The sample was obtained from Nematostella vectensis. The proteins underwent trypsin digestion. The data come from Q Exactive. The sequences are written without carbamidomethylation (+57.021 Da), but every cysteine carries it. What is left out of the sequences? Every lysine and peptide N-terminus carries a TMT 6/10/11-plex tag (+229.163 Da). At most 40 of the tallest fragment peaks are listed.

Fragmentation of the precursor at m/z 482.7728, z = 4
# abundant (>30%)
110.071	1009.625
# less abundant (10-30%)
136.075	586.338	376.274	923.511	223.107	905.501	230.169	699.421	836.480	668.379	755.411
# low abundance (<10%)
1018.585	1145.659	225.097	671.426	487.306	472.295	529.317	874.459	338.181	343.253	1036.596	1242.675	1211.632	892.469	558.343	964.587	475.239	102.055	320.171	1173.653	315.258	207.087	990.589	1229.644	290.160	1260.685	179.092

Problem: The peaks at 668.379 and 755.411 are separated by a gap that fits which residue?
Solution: Difference 87.032, in line with serine (S) (residue mass 87.032).

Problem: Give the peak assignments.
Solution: 376.274 y1 +K; 668.379 y3 +YE; 755.411 y4 +S; 892.469 y5 +H; 1229.644 y8 +HSL; 343.253 b1 +I; 472.295 b2 +E; 529.317 b3 +G; 586.338 b4 +G; 699.421 b5 +I; 836.480 b6 +H; 923.511 b7 +S; 1036.596 b8 +L; 1173.653 b9 +H; 1260.685 b10 +S; 487.306 y2-H2O; 874.459 y5-H2O; 1211.632 y8-H2O; 905.501 b7-H2O; 1018.585 b8-H2O; 1242.675 b10-H2O; 315.258 a1; 558.343 a4; 671.426 a5; 1145.659 a9; 207.087 HS-H2O internal; 225.097 HS internal; 320.171 IHS-H2O internal; 338.181 IHS internal; 475.239 HSLH internal; 102.055 imm E; 110.071 imm H; 136.075 imm Y; 230.169 intact tag

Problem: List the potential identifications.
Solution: IEGGIHSLHSYEK (very high)

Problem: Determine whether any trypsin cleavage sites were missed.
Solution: Missed sites: 0.

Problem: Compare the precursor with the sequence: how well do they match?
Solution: Error in ppm: +2.7 (calculated m/z 482.7715).

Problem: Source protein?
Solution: Inosine-5'-monophosphate dehydrogenase (NEMVEDRAFT_v1g236271, A7REY1), residues 509 to 521.

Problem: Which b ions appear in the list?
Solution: b1, b2, b3, b4, b5, b6, b7, b8, b9 and b10.